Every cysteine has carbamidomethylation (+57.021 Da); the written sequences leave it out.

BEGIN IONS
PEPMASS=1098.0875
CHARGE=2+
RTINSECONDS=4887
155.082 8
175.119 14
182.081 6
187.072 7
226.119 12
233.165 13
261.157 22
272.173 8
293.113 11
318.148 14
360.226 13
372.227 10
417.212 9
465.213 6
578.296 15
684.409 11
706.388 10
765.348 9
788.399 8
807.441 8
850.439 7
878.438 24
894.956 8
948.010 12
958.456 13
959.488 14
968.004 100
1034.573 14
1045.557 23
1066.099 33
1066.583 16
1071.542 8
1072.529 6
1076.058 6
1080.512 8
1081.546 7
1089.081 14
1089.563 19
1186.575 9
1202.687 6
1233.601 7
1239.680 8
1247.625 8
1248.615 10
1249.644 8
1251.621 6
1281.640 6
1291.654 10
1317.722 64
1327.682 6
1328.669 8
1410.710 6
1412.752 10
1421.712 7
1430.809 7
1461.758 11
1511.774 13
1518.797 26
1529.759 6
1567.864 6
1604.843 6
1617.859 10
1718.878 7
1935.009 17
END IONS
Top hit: FLPGYVGGIQEGAVTPAGVVNK, carrying a sodium ion in place of a proton (+21.982 Da) at an undetermined site [0.40]
Measured neutral mass: 2194.160 Da
Interpreted peaks: 226.119 = internal-PAG; 233.165 = a2; 261.157 = b2; 318.148 = internal-PGY; 360.226 = y3; 417.212 = internal-PGYV; 578.296 = b5; 684.409 = y7; 959.488 = y20-NH3 2+; 968.004 = y20 2+; 1089.081 = prec-H2O 2+; 1089.563 = prec-NH3 2+; 1291.654 = y13; 1410.710 = b14; 1461.758 = y15; 1511.774 = b15; 1518.797 = y16; 1617.859 = y17; 1718.878 = b18-H2O; 1935.009 = b20

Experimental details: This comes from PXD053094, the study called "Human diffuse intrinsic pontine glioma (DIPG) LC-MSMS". The biological material was derived from Homo sapiens. Conditions of this sample: material: anti-Flag immunoprecipitate from whole-cell lysate; extract: Flag affinity pull-down, SDS-PAGE gel bands. Proteins were proteolysed with trypsin. Acquired on Q Exactive HF with HCD.